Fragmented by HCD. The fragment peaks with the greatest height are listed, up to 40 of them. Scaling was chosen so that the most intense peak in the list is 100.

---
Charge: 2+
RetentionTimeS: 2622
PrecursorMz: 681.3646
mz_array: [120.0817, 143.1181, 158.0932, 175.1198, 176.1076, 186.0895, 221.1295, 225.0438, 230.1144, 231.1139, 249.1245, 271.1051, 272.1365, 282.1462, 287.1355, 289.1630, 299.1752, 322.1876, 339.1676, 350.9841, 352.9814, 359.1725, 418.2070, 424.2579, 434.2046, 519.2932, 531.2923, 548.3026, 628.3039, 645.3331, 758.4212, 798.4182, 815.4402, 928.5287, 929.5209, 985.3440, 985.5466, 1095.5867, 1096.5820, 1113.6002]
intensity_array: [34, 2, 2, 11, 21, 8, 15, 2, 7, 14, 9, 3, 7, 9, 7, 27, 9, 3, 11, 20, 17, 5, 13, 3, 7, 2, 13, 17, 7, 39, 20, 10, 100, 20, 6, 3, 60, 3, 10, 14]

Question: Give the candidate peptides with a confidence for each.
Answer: FTQGLGLNLENR, 99%

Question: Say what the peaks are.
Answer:
ion	m/z
y1 +R	175.12
y2 +N	289.16
y3 +E	418.21
y4 +L	531.29
y5 +N	645.33
y6 +L	758.42
y7 +G	815.44
y8 +L	928.53
y9 +G	985.55
y10 +Q	1113.60
b2 +FT	249.12
b4 +QG	434.20
y1-NH3	158.09
y2-NH3	272.14
y5-NH3	628.30
y7-NH3	798.42
y10-H2O	1095.59
y10-NH3	1096.58
y10-H2O^2	548.30
b2-H2O	231.11
b3-H2O	359.17
a2	221.13
internal QG	186.09
internal TQ	230.11
internal TQG	287.14
internal QGL	299.18
F immonium	120.08

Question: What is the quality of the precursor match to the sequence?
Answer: m/z (calc) = 681.3622; error = +3.5 ppm.